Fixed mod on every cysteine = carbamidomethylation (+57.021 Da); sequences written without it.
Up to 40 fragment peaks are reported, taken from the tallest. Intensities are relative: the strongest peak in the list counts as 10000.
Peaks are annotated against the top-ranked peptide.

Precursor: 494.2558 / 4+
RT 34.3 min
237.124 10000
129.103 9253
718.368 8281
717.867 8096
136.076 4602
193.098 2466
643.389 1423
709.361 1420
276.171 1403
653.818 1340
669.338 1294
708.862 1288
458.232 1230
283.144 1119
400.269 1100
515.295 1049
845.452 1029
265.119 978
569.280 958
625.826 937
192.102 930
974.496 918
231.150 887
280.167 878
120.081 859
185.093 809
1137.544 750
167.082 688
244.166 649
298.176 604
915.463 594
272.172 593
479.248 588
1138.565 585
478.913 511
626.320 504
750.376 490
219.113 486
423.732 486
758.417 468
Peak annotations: 237.12 [a2], 129.10 [y1-H2O], 718.37 [y12++ M+1], 717.87 [y12++], 136.08 [Imm-Y], 643.39 [y5], 709.36 [y12-NH3++], 276.17 [internal-FK], 669.34 [y11++], 708.86 [y12-H2O++], 400.27 [y3], 515.30 [y4], 845.45 [y7], 265.12 [b2], 569.28 [y9++], 625.83 [y10++], 974.50 [y8], 280.17 [internal-PSL-H2O], 120.08 [Imm-F], 185.09 [internal-PS], 1137.54 [y9], 167.08 [internal-PS-H2O], 244.17 [y2], 298.18 [internal-PSL], 479.25 [y12+++ M+1], 478.91 [y12+++], 758.42 [y6]
Peptide call: TYFKPSLYESDKDRPK - 99%
Mods: none
Formula: C90H136N22O28
Calculated monoisotopic mass: 1972.9894 Da
Backbone bonds with an ion: 12 of 15
Protein: Alsin (ALS2, Q96Q42)
Protein's organism: Homo sapiens
Order taken from the database: T1-Y2, F3-K4, P15-K16

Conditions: Sample organism: Homo sapiens. The experiment used HCD for fragmentation.